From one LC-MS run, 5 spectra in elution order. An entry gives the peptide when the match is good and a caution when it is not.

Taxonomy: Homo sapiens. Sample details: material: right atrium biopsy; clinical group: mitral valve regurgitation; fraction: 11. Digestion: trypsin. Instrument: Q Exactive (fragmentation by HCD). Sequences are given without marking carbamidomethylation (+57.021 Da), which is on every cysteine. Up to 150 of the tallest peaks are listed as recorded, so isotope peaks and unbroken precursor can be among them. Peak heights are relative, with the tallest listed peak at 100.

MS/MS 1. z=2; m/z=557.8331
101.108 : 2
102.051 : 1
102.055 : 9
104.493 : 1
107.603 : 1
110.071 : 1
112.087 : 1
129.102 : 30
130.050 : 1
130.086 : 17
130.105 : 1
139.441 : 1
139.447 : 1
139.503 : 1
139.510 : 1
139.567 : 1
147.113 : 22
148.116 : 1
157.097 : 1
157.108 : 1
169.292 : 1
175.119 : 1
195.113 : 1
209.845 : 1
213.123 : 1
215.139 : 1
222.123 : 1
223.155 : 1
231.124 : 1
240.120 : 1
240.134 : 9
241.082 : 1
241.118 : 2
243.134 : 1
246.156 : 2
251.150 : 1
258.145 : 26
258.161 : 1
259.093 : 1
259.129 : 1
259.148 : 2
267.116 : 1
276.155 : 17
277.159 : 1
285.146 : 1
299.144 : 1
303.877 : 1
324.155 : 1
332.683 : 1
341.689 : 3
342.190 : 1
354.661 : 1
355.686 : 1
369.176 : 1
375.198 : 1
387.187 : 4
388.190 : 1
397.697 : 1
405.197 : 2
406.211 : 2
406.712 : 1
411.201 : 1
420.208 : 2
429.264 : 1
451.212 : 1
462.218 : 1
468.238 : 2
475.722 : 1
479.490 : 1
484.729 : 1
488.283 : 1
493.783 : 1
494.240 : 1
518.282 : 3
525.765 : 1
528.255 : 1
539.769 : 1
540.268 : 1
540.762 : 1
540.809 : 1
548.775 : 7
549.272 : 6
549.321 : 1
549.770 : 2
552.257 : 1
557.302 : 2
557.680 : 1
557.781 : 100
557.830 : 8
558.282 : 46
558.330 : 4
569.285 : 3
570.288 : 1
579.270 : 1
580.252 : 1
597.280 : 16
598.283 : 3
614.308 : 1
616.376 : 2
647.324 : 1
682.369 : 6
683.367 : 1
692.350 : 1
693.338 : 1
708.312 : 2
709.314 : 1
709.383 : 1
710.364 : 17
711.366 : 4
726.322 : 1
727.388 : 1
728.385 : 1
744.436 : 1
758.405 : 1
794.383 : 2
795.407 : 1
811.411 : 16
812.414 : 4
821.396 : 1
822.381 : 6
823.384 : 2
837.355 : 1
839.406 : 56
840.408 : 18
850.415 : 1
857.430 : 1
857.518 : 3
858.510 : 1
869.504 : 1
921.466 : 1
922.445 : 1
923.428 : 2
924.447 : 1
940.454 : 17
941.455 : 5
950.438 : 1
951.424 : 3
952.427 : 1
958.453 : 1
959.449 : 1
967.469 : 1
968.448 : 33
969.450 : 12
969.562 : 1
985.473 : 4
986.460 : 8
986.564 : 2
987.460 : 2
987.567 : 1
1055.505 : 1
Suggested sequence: KQ(deam)IQKLEAR
Match confidence: 45%
Other possibilities: KQ(deam)LQKLEAR (confidence 45%)
The I/L forms fit the peaks equally well.
Matched peaks (top candidate): 175.119 = y1 +R | 246.156 = y2 +A | 375.198 = y3 +E | 488.283 = y4 +L | 616.376 = y5 +K | 744.436 = y6 +Q | 857.518 = y7 +I | 429.264 = y7++ | 986.564 = y8 +Q(deam) | 493.783 = y8++ | 258.145 = b2 +KQ(deam) | 869.504 = b7 | 157.108 = y1-H2O | 240.134 = b2-H2O | 241.118 = b2-NH3 | 101.108 = a1 | 549.321 = prec-NH3++ | 557.830 = prec++ | 102.055 = E immonium | 112.087 = R-NH3 immonium | 558.330 = prec++ M+1 | 987.567 = y8 M+1

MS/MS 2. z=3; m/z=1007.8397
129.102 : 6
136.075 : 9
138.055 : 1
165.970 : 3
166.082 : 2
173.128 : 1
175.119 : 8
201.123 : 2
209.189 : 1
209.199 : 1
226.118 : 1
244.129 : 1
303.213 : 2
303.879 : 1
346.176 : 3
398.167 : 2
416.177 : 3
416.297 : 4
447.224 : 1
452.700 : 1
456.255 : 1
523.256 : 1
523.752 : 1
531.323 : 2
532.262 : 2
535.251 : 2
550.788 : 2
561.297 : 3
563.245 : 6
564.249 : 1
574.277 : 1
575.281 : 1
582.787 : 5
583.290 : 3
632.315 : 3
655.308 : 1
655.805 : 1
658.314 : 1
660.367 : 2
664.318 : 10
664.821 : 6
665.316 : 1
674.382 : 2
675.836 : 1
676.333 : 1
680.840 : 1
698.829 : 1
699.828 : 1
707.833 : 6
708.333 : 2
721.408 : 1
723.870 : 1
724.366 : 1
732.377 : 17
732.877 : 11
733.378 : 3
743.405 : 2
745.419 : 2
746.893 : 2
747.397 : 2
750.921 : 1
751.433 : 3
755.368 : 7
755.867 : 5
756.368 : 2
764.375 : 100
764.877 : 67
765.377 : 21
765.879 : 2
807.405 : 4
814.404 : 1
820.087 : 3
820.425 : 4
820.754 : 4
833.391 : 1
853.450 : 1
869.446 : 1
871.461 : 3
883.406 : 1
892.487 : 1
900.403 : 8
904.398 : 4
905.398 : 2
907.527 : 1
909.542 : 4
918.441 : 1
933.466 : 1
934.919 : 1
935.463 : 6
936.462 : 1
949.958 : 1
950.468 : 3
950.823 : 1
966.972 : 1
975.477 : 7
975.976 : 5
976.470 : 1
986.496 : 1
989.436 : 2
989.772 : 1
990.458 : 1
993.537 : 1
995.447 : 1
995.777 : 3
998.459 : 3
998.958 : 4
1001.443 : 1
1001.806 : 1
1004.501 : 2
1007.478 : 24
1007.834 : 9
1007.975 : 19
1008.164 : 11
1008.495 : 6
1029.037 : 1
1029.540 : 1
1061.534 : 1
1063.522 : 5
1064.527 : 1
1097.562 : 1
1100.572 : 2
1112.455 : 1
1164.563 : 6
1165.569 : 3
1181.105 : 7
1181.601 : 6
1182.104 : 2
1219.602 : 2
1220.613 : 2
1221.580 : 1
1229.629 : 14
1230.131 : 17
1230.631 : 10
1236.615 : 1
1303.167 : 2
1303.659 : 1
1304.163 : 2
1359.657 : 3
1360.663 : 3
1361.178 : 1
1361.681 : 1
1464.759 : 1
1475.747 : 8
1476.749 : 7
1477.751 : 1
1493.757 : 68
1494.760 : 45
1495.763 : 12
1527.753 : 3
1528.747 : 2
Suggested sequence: GDKDFPPAAAQVAHQKPHASMDKHPSPR at M+1
Match confidence: 90%
Other possibilities: none close
Protein: Death-associated protein 1 (DAP, P51397)
Organism: Homo sapiens
Matched peaks: 175.119 = y1 +R | 456.255 = y4 +PSP | 721.408 = y6 +KH | 1359.657 = y12 | 1061.534 = y19++ | 1181.105 = y22++ +PAA | 1229.629 = y23++ +P | 1303.167 = y24++ +F | 416.177 = b4 | 563.245 = b5 +F | 1220.613 = y23-H2O++ | 398.167 = b4-H2O | 975.477 = b19-NH3++ | 535.251 = a5 | 564.249 = b5 M+1 | 975.976 = b19-NH3++ M+1 | 976.470 = b19-NH3++ M+2 | 1181.601 = y22++ M+1 | 1182.104 = y22++ M+2 | 1230.131 = y23++ M+1 | 1230.631 = y23++ M+2 | 1303.659 = y24++ M+1 | 1304.163 = y24++ M+2 | 1360.663 = y12 M+1

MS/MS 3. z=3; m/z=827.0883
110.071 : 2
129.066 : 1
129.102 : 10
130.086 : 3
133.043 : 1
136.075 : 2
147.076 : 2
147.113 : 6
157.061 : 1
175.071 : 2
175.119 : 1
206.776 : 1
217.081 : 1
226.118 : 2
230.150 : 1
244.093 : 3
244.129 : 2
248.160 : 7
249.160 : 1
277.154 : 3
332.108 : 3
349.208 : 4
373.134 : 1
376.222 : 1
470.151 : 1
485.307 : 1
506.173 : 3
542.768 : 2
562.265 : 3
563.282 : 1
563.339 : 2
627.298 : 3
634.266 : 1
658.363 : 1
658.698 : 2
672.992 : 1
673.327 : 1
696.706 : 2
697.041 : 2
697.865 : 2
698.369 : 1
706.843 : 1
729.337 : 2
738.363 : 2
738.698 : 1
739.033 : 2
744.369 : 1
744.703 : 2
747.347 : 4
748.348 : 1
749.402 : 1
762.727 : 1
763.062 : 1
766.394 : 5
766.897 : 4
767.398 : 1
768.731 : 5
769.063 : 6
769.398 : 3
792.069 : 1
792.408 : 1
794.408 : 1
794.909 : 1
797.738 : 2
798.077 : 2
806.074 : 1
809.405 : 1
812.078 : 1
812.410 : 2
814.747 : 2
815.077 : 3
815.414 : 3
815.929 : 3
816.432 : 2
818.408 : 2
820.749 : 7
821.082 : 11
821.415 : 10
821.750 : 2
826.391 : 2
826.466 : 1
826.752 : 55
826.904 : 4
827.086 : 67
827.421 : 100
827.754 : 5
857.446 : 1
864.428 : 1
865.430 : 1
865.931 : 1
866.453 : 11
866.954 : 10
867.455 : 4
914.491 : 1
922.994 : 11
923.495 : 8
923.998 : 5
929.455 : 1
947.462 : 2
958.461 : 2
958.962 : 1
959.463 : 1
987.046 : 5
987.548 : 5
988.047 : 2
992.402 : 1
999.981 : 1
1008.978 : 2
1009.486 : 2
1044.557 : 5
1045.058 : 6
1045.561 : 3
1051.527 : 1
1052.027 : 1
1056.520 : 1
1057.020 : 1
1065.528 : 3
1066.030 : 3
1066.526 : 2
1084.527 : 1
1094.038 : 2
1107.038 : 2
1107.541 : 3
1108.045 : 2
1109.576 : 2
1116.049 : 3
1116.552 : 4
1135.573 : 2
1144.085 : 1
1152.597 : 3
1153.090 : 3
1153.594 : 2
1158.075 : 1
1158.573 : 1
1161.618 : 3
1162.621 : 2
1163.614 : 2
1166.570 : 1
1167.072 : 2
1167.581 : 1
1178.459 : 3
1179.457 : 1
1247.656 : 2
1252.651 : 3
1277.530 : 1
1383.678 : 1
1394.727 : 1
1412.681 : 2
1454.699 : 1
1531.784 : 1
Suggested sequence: SSSEDKITVHFINRDGETLTTK at M+1
Match confidence: 99%
Other possibilities: none close
Protein: Adrenodoxin, mitochondrial (FDX1, P10109)
Organism: Homo sapiens
Matched peaks: 147.113 = y1 +K | 248.160 = y2 +T | 349.208 = y3 +T | 563.339 = y5 +TL | 749.402 = y7 +GE | 864.428 = y8 +D | 1247.656 = y11 +INR | 1394.727 = y12 +F | 697.865 = y12++ | 1531.784 = y13 +H | 766.394 = y13++ | 815.929 = y14++ +V | 866.453 = y15++ +T | 922.994 = y16++ +I | 987.046 = y17++ +K | 1044.557 = y18++ +D | 1152.597 = y20++ +SE | 768.731 = y20+++ | 797.738 = y21+++ +S | 175.071 = b2 +SS | 506.173 = b5 +SED | 634.266 = b6 +K | 747.347 = b7 +I | 947.462 = b9 +TV | 1084.527 = b10 +H | 542.768 = b10++ | 865.430 = b15++ | 958.461 = b17++ +GE | 1008.978 = b18++ +T | 1065.528 = b19++ +L | 1116.049 = b20++ +T | 1166.570 = b21++ +T | 129.102 = y1-H2O | 130.086 = y1-NH3 | 230.150 = y2-H2O | 857.446 = y15-H2O++ | 914.491 = y16-NH3++ | 1144.085 = y20-NH3++ | 157.061 = b2-H2O | 244.093 = b3-H2O | 373.134 = b4-H2O | 729.337 = b7-H2O | 929.455 = b9-H2O | 999.981 = b18-H2O++ | 1056.520 = b19-H2O++ | 1107.038 = b20-H2O++ | 1107.541 = b20-NH3++ | 147.076 = a2 | 820.749 = prec-H2O+++ | 826.752 = prec+++ | 217.081 = internal-SE | 244.129 = internal-DK | 332.108 = internal-SED | 110.071 = H immonium | 698.369 = y12++ M+1 | 748.348 = b7 M+1 | 766.897 = y13++ M+1 | 767.398 = y13++ M+2 | 769.063 = y20+++ M+1 | 769.398 = y20+++ M+2 | 798.077 = y21+++ M+1 | 816.432 = y14++ M+1 | 821.082 = prec-H2O+++ M+1 | 821.415 = prec-H2O+++ M+2 | 821.750 = prec-H2O+++ M+3 | 827.086 = prec+++ M+1 | 827.421 = prec+++ M+2 | 827.754 = prec+++ M+3 | 865.931 = b15++ M+1 | 866.954 = y15++ M+1 | 867.455 = y15++ M+2 | 923.495 = y16++ M+1 | 923.998 = y16++ M+2 | 958.962 = b17++ M+1 | 959.463 = b17++ M+2 | 987.548 = y17++ M+1 | 988.047 = y17++ M+2 | 1009.486 = b18++ M+1 | 1045.058 = y18++ M+1 | 1045.561 = y18++ M+2 | 1057.020 = b19-H2O++ M+1 | 1066.030 = b19++ M+1 | 1066.526 = b19++ M+2 | 1108.045 = b20-NH3++ M+1 | 1116.552 = b20++ M+1 | 1153.090 = y20++ M+1 | 1153.594 = y20++ M+2 | 1167.072 = b21++ M+1 | 1167.581 = b21++ M+2

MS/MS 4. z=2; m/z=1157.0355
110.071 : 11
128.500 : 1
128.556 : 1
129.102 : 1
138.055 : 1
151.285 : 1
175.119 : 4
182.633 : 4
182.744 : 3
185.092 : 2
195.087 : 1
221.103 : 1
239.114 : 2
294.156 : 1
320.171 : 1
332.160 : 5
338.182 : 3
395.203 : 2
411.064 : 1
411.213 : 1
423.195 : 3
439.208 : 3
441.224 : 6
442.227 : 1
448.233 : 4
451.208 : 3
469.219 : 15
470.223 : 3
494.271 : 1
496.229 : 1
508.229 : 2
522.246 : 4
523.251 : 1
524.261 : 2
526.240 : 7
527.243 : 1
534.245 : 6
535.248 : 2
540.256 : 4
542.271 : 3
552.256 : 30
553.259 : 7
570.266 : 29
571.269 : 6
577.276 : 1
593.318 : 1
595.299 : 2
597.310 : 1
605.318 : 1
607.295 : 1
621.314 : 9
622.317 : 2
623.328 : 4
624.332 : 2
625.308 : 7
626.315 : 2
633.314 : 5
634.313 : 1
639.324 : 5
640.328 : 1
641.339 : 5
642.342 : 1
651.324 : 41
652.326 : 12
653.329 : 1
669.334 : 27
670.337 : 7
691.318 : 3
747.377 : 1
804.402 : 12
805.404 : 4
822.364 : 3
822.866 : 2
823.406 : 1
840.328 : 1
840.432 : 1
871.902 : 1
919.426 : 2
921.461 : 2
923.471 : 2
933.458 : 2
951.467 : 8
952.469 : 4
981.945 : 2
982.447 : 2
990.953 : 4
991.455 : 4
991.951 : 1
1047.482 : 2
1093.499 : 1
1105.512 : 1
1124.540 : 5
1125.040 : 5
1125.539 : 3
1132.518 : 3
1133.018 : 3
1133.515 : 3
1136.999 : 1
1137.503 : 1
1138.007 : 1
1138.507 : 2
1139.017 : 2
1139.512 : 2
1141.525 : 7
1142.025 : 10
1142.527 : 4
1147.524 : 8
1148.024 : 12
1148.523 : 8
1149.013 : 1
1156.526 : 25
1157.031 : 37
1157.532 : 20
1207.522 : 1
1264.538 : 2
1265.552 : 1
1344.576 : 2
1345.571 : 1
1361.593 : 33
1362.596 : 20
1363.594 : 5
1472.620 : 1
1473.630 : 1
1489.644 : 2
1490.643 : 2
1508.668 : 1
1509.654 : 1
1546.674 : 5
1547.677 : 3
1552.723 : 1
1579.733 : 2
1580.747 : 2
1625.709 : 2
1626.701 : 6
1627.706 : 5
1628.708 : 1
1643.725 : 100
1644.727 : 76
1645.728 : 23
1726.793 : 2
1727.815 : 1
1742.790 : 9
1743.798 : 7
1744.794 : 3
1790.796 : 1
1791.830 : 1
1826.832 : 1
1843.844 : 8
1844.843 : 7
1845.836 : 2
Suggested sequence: VEGHVFPEFKESDAM(ox)FAAER at M+1
Match confidence: 40%
Other possibilities: another sequence or form (confidence 60%)
Matched peaks: 175.119 = y1 +R | 1546.674 = y13 | 1643.725 = y14 +P | 822.364 = y14++ | 1790.796 = y15 +F | 423.195 = b4 | 669.334 = b6 +VF | 747.377 = y7-CH4SO | 1579.733 = y14-CH4SO | 1625.709 = y14-H2O | 1626.701 = y14-NH3 | 1726.793 = y15-CH4SO | 651.324 = b6-H2O | 395.203 = a4 | 641.339 = a6 | 1147.524 = prec-H2O++ | 1156.526 = prec++ | 294.156 = internal-GHV | 441.224 = internal-GHVF | 110.071 = H immonium | 442.227 = internal-GHVF M+1 | 642.342 = a6 M+1 | 652.326 = b6-H2O M+1 | 653.329 = b6-H2O M+2 | 670.337 = b6 M+1 | 822.866 = y14++ M+1 | 1148.024 = prec-H2O++ M+1 | 1148.523 = prec-H2O++ M+2 | 1157.031 = prec++ M+1 | 1157.532 = prec++ M+2 | 1547.677 = y13 M+1 | 1580.747 = y14-CH4SO M+1 | 1627.706 = y14-NH3 M+1 | 1628.708 = y14-NH3 M+2 | 1644.727 = y14 M+1 | 1645.728 = y14 M+2

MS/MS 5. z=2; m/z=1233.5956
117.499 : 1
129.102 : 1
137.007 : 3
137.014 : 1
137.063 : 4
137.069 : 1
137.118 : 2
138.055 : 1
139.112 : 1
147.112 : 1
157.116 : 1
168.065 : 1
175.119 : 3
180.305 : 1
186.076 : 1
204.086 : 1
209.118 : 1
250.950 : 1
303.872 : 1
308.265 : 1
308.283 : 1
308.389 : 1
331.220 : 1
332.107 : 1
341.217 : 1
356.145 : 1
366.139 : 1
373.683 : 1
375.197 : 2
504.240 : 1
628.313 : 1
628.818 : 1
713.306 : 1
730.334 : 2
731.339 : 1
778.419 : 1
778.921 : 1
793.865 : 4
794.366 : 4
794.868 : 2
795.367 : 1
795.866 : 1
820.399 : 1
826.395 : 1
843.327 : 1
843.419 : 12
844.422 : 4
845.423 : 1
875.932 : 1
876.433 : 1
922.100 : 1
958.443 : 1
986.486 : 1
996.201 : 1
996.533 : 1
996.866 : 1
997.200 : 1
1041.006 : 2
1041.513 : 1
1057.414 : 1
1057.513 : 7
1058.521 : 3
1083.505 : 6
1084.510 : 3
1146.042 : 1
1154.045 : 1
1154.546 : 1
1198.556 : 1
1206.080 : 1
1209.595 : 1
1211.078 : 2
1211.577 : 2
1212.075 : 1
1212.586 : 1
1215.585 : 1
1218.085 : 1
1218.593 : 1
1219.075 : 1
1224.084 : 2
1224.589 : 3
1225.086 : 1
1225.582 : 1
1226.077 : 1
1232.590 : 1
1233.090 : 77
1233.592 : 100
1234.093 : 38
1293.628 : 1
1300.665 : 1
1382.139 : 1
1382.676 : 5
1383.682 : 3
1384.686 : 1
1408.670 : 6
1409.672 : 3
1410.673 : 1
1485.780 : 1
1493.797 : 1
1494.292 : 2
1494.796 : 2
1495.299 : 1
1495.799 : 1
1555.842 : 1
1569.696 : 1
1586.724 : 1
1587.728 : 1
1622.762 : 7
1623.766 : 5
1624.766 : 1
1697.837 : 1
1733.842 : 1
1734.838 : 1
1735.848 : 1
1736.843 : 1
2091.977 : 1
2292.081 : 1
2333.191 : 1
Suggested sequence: ASPEAASTPRDPIDVDLPEEAER at M+1
Match confidence: 99%
Other possibilities: none close
Protein: Protein PML (PML, P29590)
Organism: Homo sapiens
Matched peaks: 175.119 = y1 +R | 375.197 = y3 +AE | 504.240 = y4 +E | 730.334 = y6 +PE | 843.419 = y7 +L | 958.443 = y8 +D | 1057.513 = y9 +V | 1382.676 = y12 +PID | 875.932 = y15++ +PRD | 1041.006 = y19++ | 1154.045 = y21++ +PE | 1083.505 = b11 | 1293.628 = b13 +PI | 1408.670 = b14 +D | 1622.762 = b16 +VD | 1735.848 = b17 +L | 1146.042 = b22++ | 713.306 = y6-NH3 | 826.395 = y7-NH3 | 1733.842 = y15-NH3 | 794.366 = b9-H2O | 1224.084 = prec-H2O++ | 1233.090 = prec++ | 356.145 = internal-PEE | 731.339 = y6 M+1 | 795.367 = b9-H2O M+1 | 844.422 = y7 M+1 | 845.423 = y7 M+2 | 876.433 = y15++ M+1 | 1041.513 = y19++ M+1 | 1058.521 = y9 M+1 | 1084.510 = b11 M+1 | 1154.546 = y21++ M+1 | 1224.589 = prec-H2O++ M+1 | 1225.086 = prec-H2O++ M+2 | 1225.582 = prec-H2O++ M+3 | 1233.592 = prec++ M+1 | 1234.093 = prec++ M+2 | 1383.682 = y12 M+1 | 1384.686 = y12 M+2 | 1409.672 = b14 M+1 | 1410.673 = b14 M+2 | 1623.766 = b16 M+1 | 1624.766 = b16 M+2 | 1734.838 = y15-NH3 M+1 | 1736.843 = b17 M+1